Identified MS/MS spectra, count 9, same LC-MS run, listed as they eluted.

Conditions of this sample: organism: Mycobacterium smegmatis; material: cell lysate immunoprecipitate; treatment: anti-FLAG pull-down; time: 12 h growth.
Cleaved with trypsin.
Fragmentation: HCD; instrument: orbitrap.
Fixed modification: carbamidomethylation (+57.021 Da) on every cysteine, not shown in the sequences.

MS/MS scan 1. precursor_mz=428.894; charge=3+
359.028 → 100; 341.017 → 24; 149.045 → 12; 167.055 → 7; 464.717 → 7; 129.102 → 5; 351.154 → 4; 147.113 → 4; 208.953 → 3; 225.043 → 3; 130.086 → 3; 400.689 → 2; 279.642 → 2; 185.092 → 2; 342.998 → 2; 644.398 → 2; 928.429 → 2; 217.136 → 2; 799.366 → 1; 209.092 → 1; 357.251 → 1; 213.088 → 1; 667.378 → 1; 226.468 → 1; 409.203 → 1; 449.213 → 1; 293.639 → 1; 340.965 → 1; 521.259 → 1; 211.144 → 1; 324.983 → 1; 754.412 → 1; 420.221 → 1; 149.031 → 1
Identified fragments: y1 +K 147.113 | y3 +PL 357.251 | b3 +REY 449.213 | b4^2+ +H 293.639 | b5^2+ +D 351.154 | b6^2+ +V 400.689 | b7 +Q 928.429 | b7^2+ 464.717 | y1-H2O 129.102 | y1-NH3 130.086
Matches: {"REYHDVQPLK": 0.90}
Calculated monoisotopic mass: 1283.6622 Da

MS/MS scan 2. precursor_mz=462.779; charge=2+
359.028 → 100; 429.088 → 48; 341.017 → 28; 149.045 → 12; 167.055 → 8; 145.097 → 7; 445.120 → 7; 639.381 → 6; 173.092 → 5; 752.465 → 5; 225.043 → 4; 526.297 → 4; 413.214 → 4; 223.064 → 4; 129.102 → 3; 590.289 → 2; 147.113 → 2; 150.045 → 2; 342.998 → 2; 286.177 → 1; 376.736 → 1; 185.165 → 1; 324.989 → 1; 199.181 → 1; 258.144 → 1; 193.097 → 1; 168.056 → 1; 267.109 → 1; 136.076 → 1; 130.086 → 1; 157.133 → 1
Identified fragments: y1 +K 147.113 | y3 +HE 413.214 | y4 +I 526.297 | y5 +I 639.381 | y6 +I 752.465 | y6^2+ 376.736 | b2 +TA 173.092 | b3 +I 286.177 | y1-H2O 129.102 | y1-NH3 130.086 | y2-H2O 258.144 | a2 145.097
Matches: {"TAIIIHEK": 0.90}
Calculated monoisotopic mass: 923.5440 Da

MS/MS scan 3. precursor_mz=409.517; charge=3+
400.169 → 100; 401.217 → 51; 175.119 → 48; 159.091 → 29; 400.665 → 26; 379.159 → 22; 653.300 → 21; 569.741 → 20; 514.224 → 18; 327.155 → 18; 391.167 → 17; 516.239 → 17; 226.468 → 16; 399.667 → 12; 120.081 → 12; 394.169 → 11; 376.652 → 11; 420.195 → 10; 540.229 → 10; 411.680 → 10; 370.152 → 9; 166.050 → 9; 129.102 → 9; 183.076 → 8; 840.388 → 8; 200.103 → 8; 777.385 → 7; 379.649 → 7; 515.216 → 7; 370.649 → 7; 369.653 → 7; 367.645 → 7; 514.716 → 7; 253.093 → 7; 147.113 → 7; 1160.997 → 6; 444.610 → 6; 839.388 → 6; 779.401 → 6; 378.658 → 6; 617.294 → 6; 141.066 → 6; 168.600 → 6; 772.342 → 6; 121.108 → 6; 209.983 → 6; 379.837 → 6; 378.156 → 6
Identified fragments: y1 +R 175.119 | y3 +PE 401.217 | y4 +D 516.239 | y5 +H 653.300 | y5^2+ 327.155 | y6 +W 839.388 | y6^2+ 420.195 | y8^2+ +GM 514.224 | b2 +AQ 200.103 | y6-NH3^2+ 411.680 | y9-NH3^2+ 569.741 | b2-NH3 183.076 | b4-H2O 370.152 | internal HD 253.093 | imm(W) 159.091
Matches: {"AQGMWHDPER": 0.99}
Calculated monoisotopic mass: 1225.5298 Da

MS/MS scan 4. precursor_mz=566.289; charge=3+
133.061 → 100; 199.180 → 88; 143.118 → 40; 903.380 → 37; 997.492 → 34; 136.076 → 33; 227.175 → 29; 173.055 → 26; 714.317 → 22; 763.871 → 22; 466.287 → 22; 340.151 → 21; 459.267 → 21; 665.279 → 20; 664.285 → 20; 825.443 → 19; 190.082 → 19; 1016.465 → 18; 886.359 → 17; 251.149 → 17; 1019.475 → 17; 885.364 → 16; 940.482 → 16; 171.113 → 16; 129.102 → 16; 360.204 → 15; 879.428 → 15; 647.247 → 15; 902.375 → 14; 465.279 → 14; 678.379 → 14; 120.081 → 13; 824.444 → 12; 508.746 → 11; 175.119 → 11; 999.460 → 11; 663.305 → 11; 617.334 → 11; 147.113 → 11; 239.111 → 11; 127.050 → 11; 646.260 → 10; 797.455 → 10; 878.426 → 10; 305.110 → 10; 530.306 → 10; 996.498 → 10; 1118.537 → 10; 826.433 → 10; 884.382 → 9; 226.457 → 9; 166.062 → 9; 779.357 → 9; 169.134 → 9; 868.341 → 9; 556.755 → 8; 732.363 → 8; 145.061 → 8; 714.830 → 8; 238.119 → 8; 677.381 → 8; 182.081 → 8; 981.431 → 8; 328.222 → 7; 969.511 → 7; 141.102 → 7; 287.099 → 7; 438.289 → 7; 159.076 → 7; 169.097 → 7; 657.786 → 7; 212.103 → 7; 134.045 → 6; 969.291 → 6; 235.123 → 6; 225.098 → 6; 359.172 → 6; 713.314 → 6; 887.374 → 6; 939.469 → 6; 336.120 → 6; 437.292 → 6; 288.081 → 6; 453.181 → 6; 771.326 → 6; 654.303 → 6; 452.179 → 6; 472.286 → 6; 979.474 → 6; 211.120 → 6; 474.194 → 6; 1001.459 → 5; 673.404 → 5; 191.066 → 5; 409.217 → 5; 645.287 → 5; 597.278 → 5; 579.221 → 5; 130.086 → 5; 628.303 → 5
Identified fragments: y1 +R 175.119 | y3 +GQ 360.204 | y4 +V 459.267 | y5 +A 530.306 | y6 +S 617.334 | y7 +D 732.363 | y10 +DAT 1019.475 | y11 +V 1118.537 | y12^2+ +H 628.303 | y15^2+ +LAS 763.871 | b2 +GI 171.113 | y10-H2O 1001.459 | y13-NH3^2+ 663.305 | a2 143.118
Matches: {"GILASHVDATDSAVGQR": 0.99}
Calculated monoisotopic mass: 1695.8540 Da

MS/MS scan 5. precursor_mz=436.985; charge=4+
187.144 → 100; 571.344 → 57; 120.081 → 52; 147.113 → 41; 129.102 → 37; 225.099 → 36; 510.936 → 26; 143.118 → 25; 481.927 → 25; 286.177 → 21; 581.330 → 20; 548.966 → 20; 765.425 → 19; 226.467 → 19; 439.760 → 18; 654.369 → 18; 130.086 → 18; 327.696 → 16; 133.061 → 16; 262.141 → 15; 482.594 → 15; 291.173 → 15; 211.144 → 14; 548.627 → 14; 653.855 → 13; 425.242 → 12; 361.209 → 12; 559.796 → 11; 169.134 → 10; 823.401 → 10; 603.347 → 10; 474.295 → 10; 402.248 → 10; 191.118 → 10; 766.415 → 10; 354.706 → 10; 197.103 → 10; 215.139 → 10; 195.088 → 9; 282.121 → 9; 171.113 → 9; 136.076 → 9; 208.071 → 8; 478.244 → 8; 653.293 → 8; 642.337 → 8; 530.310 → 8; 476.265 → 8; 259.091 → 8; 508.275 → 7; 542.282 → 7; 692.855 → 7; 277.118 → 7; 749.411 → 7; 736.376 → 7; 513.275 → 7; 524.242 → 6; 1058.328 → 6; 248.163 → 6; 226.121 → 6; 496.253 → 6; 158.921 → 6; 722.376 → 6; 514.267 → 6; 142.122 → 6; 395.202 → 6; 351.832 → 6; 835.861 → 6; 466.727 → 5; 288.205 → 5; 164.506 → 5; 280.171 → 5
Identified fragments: y1 +K 147.113 | y2 +D 262.141 | y3 +V 361.209 | y4 +L 474.295 | y5 +P 571.344 | y5^2+ 286.177 | y6^2+ +H 354.706 | y7 +G 765.425 | y8^2+ +L 439.760 | y12^2+ 653.855 | y13^2+ +H 722.376 | y13^3+ 481.927 | y14^3+ +S 510.936 | y15^3+ +L 548.627 | b2 +TL 215.139 | b5 +SHG 496.253 | y1-H2O 129.102 | y1-NH3 130.086 | y10-H2O^2+ 559.796 | b5-H2O 478.244 | a2 187.144 | internal GI-CO 143.118 | internal GI 171.113 | internal HG 195.088 | internal SH-CO 197.103 | internal PL 211.144 | internal SH 225.099 | internal EE 259.091 | internal SHG 282.121 | internal LSHG 395.202 | internal PLVD 425.242 | y15^3+ 13C 548.966
Matches: {"TLSHGIEELGHPLVDK": 0.99}
Calculated monoisotopic mass: 1743.9155 Da

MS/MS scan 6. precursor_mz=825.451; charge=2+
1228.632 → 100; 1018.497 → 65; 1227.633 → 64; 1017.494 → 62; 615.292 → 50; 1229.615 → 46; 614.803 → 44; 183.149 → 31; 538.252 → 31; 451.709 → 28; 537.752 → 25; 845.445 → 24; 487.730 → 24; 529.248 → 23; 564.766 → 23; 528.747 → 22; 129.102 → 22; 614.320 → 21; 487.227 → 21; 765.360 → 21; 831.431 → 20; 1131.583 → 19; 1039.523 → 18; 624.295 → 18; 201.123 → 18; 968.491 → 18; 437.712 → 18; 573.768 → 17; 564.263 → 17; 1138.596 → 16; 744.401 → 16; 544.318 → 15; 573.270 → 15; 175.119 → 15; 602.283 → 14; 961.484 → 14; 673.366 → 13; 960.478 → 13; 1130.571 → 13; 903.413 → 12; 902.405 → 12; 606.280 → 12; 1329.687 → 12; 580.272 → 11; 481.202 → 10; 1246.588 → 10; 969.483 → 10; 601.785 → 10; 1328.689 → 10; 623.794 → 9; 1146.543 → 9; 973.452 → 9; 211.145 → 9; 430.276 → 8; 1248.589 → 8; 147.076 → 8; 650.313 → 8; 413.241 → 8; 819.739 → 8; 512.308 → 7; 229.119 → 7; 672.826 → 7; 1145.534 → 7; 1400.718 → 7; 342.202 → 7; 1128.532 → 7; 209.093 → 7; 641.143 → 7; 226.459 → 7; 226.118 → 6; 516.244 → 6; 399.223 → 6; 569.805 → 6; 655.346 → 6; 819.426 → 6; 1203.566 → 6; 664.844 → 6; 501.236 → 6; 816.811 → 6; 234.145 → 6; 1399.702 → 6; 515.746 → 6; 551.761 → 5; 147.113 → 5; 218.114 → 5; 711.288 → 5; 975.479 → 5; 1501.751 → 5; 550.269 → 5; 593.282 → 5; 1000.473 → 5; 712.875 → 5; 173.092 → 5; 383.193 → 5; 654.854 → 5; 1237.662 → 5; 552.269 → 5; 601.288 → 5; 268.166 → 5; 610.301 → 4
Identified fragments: y1 +R 175.119 | y4 +IAA 430.276 | y7 +AGD 673.366 | y9 +GT 831.431 | y10 +H 968.491 | y11 +A 1039.523 | y12 +V 1138.596 | y12^2+ 569.805 | y13 +V 1237.662 | y14^2+ +A 654.854 | b3 +LID 342.202 | b4 +A 413.241 | b5 +V 512.308 | y7-H2O 655.346
Matches: {"LIDAVVAHGTAGDIAAR": 0.90}
Calculated monoisotopic mass: 1648.8897 Da
Further peaks fit a co-eluting peptide: DIDHVNAHATATPIGDTAEANALR (3+, m/z 825.07): b2 229.119 | b4 481.202 | y5 544.318 | b5 580.272 | y7 744.401 | y8 845.445 | b8 902.405 | y9 960.478 | b9 973.452 | y10 1017.494 | b11 1145.534 | y12 1227.633 | b12 1246.588

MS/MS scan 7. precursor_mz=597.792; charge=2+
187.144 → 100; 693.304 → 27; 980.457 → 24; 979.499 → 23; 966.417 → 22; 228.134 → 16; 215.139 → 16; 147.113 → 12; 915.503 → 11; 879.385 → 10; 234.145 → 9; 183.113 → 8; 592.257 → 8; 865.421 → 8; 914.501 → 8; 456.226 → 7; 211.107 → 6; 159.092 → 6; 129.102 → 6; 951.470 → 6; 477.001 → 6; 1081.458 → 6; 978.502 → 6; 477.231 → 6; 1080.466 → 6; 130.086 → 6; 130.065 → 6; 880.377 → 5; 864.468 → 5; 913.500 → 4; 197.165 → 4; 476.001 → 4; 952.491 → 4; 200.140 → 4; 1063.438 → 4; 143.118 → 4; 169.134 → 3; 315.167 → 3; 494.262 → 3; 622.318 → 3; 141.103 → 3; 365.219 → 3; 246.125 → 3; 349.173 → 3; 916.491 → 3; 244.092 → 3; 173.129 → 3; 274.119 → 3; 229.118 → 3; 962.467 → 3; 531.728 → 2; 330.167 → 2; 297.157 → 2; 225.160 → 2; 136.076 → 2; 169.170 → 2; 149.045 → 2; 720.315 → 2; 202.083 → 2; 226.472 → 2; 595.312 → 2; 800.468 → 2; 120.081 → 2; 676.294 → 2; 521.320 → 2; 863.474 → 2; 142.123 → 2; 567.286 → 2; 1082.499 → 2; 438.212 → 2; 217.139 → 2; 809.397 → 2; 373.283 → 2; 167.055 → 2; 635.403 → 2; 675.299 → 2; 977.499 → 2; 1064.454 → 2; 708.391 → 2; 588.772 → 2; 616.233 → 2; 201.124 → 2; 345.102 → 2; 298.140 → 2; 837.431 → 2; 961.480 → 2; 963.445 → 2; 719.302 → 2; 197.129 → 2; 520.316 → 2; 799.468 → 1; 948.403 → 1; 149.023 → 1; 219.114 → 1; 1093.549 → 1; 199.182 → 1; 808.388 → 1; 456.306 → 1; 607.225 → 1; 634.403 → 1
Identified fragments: y1 +K 147.113 | y3 +FA 365.219 | y4 +E 494.262 | y5 +Q 622.318 | y7 +GW 865.421 | y8 +D 980.457 | b2 +TL 215.139 | b3 +D 330.167 | y1-H2O 129.102 | y1-NH3 130.086 | y2-H2O 200.140 | y2-NH3 201.124 | y4-NH3 477.231 | b2-H2O 197.129 | a2 187.144 | imm(F) 120.081 | imm(W) 159.092
Matches: {"TLDGWQEFAK": 0.99}
Calculated monoisotopic mass: 1193.5717 Da

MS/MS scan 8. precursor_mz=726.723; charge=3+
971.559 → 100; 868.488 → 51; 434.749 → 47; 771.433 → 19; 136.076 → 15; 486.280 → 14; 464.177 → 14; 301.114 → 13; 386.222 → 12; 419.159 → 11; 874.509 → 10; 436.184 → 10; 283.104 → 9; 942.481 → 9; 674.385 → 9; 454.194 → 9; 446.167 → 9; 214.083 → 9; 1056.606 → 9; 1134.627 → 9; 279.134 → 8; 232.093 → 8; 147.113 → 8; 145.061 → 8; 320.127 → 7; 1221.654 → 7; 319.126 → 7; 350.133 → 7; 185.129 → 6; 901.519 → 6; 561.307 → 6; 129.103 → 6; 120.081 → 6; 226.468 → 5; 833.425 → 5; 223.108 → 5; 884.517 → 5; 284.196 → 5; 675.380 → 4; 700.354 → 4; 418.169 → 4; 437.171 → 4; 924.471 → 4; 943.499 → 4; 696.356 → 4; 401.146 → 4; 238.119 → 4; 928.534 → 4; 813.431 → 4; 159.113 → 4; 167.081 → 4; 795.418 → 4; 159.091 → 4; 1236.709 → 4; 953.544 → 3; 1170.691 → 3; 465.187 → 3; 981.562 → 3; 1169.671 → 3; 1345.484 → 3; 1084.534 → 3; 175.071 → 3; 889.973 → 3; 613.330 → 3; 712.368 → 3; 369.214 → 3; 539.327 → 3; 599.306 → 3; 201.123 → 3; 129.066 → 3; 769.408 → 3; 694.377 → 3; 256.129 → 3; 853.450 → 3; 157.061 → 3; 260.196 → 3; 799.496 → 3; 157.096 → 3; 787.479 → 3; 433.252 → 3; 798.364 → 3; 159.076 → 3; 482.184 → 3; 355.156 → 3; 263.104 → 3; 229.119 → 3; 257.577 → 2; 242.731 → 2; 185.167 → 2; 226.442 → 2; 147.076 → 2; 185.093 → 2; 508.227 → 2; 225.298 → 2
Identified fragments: y6 674.385 | y7 +P 771.433 | y7^2+ 386.222 | y8 +P 868.488 | y8^2+ 434.749 | y12 1236.709 | b2 +VE 229.119 | b6 599.306 | b7 +T 700.354 | b8 +L 813.431 | b9 +E 942.481 | b8-H2O 795.418 | b9-H2O 924.471 | a2 201.123 | internal PSA-H2O 238.119 | internal PSA 256.129 | internal PSAL 369.214
Matches: {"VEAGLETLEPSALPPGEVTIR": 0.90}
Calculated monoisotopic mass: 2177.1580 Da

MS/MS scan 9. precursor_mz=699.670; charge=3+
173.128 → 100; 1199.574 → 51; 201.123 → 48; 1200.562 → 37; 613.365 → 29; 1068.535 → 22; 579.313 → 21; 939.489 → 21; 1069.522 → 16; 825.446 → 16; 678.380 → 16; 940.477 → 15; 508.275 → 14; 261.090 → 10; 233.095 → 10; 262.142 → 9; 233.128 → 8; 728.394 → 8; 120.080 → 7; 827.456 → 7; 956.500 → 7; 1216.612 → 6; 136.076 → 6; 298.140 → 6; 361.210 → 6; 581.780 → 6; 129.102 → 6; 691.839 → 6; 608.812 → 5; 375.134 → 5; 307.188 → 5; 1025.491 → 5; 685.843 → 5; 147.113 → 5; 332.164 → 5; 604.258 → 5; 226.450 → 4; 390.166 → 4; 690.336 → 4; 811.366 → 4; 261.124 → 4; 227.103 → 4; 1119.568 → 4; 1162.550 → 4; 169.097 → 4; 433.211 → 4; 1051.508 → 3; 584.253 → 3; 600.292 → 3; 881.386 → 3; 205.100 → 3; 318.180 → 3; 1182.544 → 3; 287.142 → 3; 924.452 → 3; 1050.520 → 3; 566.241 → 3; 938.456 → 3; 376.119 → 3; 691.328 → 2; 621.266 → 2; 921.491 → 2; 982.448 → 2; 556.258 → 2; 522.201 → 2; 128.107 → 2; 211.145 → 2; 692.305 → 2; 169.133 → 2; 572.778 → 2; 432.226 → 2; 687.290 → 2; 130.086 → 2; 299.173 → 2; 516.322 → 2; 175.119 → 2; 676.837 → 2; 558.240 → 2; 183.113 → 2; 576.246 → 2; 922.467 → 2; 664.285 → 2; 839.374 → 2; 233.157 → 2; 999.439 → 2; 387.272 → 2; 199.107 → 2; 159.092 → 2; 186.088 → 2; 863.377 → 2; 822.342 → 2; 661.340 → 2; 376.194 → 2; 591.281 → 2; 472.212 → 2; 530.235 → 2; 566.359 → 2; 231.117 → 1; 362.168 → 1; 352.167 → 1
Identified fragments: y1 +R 175.119 | y3 +IV 387.272 | y5 +PE 613.365 | y5^2+ 307.188 | y6 +D 728.394 | y7 +V 827.456 | y8 +E 956.500 | y9 +Y 1119.568 | y10 +P 1216.612 | y10^2+ 608.812 | b2 +MT 233.095 | b5 +FGF 584.253 | b8 +PAE 881.386 | y16-NH3^2+ 924.452 | b5-H2O 566.241 | b8-H2O 863.377 | a2 205.100 | a3 352.167 | a5 556.258 | internal PAE 298.140 | internal EPY 390.166 | internal PYEVD 604.258 | imm(F) 120.080 | imm(Y) 136.076
Matches: {"MTFGFPAEPYEVDPEIVR": 0.99}
Calculated monoisotopic mass: 2095.9925 Da
Further peaks fit a co-eluting peptide: TVMENFVAFVDK (2+, m/z 700.35): y1 147.113 | b2 201.123 | y2 262.142 | b3 332.164 | y3 361.210 | y4 508.275 | y5 579.313 | y6 678.380 | y7 825.446 | y8 939.489 | y9 1068.535 | y10 1199.574